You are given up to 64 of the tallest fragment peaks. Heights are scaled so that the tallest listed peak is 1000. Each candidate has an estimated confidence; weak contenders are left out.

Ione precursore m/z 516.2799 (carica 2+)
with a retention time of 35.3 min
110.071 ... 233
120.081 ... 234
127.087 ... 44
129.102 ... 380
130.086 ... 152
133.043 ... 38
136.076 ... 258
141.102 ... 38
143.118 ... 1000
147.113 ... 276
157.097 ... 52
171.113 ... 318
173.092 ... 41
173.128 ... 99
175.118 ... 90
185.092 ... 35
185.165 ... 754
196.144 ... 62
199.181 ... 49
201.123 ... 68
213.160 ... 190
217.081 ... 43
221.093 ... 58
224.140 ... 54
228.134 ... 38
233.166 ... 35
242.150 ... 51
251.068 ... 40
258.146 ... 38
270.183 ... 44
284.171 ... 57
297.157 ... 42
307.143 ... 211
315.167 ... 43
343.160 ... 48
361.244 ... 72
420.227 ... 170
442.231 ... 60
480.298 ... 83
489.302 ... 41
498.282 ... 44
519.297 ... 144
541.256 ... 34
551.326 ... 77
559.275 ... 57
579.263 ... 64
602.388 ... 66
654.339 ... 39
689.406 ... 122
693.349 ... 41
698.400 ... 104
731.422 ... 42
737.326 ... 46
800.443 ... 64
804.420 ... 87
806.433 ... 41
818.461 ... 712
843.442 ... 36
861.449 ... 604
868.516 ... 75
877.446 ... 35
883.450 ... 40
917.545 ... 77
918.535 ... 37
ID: AVGDGIVLC(+57.02)K 99%
Molecular formula: C44H78N12O14S | Calculated mass: 1030.5481 Da | Measured neutral mass: 1030.545 Da | Residues the ladder does not order: A1-V2, G5-I6
Peak annotations: 147.113 -> y1 | 307.143 -> y2 | 420.227 -> y3 | 519.297 -> y4 | 689.406 -> y6 | 804.420 -> y7 | 861.449 -> y8 | 171.113 -> b2 | 228.134 -> b3 | 343.160 -> b4 | 129.102 -> y1-H2O | 130.086 -> y1-NH3 | 843.442 -> y8-H2O | 143.118 -> a2 | 315.167 -> a4 | 270.183 -> int GIV | 133.043 -> immonium C(cam)

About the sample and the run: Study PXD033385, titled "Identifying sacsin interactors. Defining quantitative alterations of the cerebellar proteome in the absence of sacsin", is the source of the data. Organisms in this study: Homo sapiens and Mus musculus. The sample: strain: C57BL/6; material: cerebellum; genotype: Sacs knockout; extract: whole tissue lysate (8 M urea); method: Orbitrap Exploris 480. Enzymatic digestion was performed using trypsin. Fragment ions were generated by HCD.